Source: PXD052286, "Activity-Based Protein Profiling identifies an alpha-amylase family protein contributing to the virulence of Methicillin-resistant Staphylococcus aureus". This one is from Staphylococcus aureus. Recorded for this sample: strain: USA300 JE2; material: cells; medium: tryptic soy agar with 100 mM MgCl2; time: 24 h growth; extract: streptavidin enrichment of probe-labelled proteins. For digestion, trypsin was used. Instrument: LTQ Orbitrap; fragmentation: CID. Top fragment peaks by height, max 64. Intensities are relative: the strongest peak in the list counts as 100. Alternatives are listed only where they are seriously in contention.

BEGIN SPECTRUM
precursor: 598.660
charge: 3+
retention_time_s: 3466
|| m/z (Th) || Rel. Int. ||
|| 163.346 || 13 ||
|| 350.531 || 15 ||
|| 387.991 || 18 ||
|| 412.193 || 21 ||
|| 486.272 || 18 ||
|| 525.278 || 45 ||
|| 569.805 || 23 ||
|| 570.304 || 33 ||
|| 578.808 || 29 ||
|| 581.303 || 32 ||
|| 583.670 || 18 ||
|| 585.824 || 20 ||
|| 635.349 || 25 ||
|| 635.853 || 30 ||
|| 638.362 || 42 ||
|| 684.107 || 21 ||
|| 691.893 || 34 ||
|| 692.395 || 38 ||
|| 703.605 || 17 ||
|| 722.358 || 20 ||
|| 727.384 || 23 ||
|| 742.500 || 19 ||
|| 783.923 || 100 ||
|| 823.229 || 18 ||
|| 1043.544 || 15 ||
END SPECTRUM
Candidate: NIIETIEETLIIQQH
Confidence: 90%
Competing matches: none
Modified residues: none
Molecular formula: C79H132N20O27
Share of listed intensity explained: 34%
From protein: TelA-like protein SAV1406 (SAV1406, P60107)
Neutral mass: 1792.958 Da
Residues the ladder does not order: N1-I2, E4-L10, Q13-H15
Marked peaks: y3 +QQH = 412.193; y4 +I = 525.278; y5 +I = 638.362; y12(2+) = 727.384; y13(2+) +I = 783.923